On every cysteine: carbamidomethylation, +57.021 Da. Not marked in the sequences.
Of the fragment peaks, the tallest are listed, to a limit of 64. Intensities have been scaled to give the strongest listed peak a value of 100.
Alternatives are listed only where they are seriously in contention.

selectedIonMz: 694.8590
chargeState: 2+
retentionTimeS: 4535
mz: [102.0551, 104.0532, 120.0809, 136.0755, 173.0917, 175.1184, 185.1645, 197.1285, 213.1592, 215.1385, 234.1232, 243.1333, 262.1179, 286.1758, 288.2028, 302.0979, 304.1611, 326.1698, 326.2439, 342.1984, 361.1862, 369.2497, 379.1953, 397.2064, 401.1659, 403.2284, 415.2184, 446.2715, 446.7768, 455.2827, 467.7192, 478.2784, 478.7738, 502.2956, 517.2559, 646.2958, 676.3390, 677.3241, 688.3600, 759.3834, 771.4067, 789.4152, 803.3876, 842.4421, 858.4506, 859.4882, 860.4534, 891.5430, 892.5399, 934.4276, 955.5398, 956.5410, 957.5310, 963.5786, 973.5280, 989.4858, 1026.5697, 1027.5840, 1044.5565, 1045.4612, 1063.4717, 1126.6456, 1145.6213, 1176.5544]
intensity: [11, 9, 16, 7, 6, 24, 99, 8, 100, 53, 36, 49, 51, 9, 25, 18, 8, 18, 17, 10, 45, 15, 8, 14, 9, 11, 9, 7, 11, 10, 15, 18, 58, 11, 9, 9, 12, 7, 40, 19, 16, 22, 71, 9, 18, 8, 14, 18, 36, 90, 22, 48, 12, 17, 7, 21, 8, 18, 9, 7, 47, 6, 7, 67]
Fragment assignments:
ion	m/z
y1 +R	175.1184
y2 +E	304.1611
y3 +V	403.2284
y4 +V	502.2956
y6 +GE	688.3600
y7 +N(+0.98)	803.3876
y8 +M	934.4276
y8^2	467.7192
y9 +E	1063.4717
y10 +L	1176.5544
b2 +LV	213.1592
b3 +L	326.2439
b4 +E	455.2827
y9-18	1045.4612
a2	185.1645
internal LE-28	215.1385
internal LE	243.1333
internal N(+0.98)GE	302.0979
internal N(+0.98)GEV	401.1659
E immonium	102.0551
M immonium	104.0532
Peptide matches:
#1 LVLEMN(+0.98)GEVVER | very strong
Mods: deamidation on N6; Precursor error: +1.2 ppm; Bonds covered: 9 of 11; Observed mass: 1387.703 Da; Order not shown by the fragments: L1-V2, G7-E8

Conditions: Species of origin: Marchantia polymorpha. The study compares Marchantia polymorpha knock-down mutants of the FERONIA homolog (Mpfer-1) and the MARIS homolog (Mpmri-1) with wild-type Tak-1 and Tak-2 by transcriptomics and proteomics. It asks how these cell wall integrity components regulate defense and abscisic acid responses. Recorded for this sample: run type: fraction series; material: thallus with rhizoids; pooled conditions: Tak-1, Tak-2, Mpfer-1, Mpmri-1; extract: strong cation exchange fractionation; fraction: SCX fraction 5. The peptides come from proteins digested with trypsin. Acquisition details: instrument Q Exactive Plus, fragmentation HCD.